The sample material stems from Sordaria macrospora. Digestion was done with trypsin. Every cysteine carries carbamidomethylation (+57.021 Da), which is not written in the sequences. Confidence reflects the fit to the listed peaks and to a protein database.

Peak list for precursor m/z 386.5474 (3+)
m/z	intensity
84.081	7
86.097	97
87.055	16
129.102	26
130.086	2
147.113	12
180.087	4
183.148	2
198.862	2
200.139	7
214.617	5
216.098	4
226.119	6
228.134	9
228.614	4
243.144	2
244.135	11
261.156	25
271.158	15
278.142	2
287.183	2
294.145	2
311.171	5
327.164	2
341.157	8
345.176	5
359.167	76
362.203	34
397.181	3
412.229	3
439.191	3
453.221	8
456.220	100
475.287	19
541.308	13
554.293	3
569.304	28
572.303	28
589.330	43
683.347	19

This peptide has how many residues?
Peptide length = 10 residues.

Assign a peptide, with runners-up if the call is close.
SRDPLNLTNK [99%]

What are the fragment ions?
147.113 = y1; 261.156 = y2; 362.203 = y3; 475.287 = y4; 589.330 = y5; 359.167 = b3; 180.087 = b3²⁺; 456.220 = b4; 228.614 = b4²⁺; 569.304 = b5; 683.347 = b6; 129.102 = y1-H2O; 130.086 = y1-NH3; 243.144 = y2-H2O; 345.176 = y3-NH3; 572.303 = y5-NH3; 341.157 = b3-H2O; 439.191 = b4-NH3; 541.308 = a5; 200.139 = internal LN-CO; 216.098 = internal TN; 228.134 = internal LN; 84.081 = Imm-K-NH3; 86.097 = Imm-L/I; 87.055 = Imm-N